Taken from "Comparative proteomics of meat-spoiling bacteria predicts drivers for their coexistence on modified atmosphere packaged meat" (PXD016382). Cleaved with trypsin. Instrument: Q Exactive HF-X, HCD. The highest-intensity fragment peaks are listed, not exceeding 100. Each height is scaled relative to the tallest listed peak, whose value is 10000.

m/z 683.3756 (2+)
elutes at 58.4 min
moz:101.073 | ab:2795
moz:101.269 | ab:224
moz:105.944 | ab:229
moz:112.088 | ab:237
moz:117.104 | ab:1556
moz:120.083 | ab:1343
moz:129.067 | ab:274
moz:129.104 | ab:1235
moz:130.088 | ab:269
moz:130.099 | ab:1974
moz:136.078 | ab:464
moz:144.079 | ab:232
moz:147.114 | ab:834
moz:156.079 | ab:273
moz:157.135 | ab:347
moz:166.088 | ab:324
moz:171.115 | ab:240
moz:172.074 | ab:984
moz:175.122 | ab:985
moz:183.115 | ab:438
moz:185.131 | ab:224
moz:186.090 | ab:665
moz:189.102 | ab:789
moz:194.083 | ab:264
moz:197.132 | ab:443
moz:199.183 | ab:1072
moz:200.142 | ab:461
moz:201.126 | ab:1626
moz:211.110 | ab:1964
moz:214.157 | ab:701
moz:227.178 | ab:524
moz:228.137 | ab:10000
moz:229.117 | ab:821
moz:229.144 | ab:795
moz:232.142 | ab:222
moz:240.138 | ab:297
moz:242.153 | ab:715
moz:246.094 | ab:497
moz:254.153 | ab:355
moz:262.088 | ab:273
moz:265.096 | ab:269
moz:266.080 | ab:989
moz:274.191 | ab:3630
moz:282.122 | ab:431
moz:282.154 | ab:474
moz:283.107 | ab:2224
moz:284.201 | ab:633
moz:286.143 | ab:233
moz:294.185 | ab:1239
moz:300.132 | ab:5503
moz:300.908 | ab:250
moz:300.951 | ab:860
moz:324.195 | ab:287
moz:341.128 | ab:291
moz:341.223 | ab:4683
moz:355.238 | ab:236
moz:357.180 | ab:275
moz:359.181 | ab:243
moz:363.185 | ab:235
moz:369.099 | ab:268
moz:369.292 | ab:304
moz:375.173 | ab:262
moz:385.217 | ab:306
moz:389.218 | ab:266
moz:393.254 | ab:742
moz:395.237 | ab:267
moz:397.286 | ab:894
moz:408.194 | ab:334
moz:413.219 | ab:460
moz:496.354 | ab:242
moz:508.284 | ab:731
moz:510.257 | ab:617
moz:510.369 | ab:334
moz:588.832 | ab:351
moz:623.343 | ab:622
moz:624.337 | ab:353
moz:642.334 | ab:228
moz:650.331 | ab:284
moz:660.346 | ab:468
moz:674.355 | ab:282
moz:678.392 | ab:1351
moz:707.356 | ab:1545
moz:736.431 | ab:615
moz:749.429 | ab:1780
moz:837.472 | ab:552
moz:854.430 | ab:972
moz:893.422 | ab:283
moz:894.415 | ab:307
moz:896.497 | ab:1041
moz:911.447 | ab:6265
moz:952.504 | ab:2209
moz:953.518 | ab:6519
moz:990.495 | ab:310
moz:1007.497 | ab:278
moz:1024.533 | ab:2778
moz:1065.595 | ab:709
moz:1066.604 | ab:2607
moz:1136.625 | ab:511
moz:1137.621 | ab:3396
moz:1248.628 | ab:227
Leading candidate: NGQIGFAGLDVFK [strong]
Calculated mass: 1364.7089 Da
Precursor mass error: +20.3 ppm
Intensity explained: 33%
Protein match: Phosphoglycerate dehydrogenase (RAK27_02710, A0AAW9JXY9)
Organism: Carnobacterium maltaromaticum
Neutral mass: 1364.737 Da
Order not shown by the fragments: N1-G2, G8-L9
Ion assignments:
  147.114 y1 +K
  294.185 y2 +F
  393.254 y3 +V
  508.284 y4 +D
  678.392 y6 +GL
  749.429 y7 +A
  896.497 y8 +F
  953.518 y9 +G
  1066.604 y10 +I
  172.074 b2 +NG
  300.132 b3 +Q
  413.219 b4 +I
  129.104 y1-H2O
  130.088 y1-NH3
  588.832 y11-H2O(2+)
  282.122 b3-H2O
  283.107 b3-NH3
  144.079 a2
  242.153 int AGL
  286.143 int GLD
  357.180 int AGLD
  101.073 immonium Q
  120.083 immonium F